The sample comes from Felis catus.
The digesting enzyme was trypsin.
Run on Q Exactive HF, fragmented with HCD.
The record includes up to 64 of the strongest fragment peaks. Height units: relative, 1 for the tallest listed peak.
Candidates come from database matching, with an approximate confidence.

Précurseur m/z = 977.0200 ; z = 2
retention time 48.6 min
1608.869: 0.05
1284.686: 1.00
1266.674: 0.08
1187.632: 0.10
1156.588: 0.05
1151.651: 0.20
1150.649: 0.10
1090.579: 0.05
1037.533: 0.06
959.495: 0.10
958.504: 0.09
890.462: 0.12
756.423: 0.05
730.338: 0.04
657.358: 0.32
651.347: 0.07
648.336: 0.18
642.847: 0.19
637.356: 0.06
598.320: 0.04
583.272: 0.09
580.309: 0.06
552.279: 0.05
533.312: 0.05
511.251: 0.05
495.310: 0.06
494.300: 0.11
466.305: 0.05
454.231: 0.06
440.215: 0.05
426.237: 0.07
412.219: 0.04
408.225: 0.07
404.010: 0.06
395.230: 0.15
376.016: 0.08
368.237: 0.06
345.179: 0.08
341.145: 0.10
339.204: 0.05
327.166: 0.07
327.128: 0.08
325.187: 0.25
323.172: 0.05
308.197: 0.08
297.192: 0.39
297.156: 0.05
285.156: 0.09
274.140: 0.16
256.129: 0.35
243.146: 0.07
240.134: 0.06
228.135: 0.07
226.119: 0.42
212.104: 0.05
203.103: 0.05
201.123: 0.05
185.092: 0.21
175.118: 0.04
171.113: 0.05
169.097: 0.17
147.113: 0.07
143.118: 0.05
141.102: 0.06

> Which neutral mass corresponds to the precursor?
Neutral mass = 2 × (m/z − 1.00728) = 1952.025 Da.

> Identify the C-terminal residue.
That is lysine (K).

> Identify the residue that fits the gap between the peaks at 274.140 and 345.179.
The separation is 71.039, consistent with alanine (A) at residue mass 71.037.

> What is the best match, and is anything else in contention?
TTAAPAGVPPLPQDLEFTK - almost certain

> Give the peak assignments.
147.113,y1
395.230,y3
637.356,y5
1090.579,y9
1187.632,y10
1284.686,y11
642.847,y11^2
1608.869,y15
203.103,b2
274.140,b3
345.179,b4
1266.674,y11-H2O
185.092,b2-H2O
256.129,b3-H2O
327.166,b4-H2O
552.279,b7-H2O
651.347,b8-H2O
141.102,int(AP-CO)
169.097,int(AP)
226.119,int(PQ)
228.135,int(AGV)
240.134,int(AAP)
297.156,int(APAG)
308.197,int(PPL)
325.187,int(PAGV)
339.204,int(LPQ)
341.145,int(PQD)
454.231,int(LPQD)
533.312,int(PPLPQ)
583.272,int(PQDLE)
648.336,int(PPLPQD)
730.338,int(PQDLEF)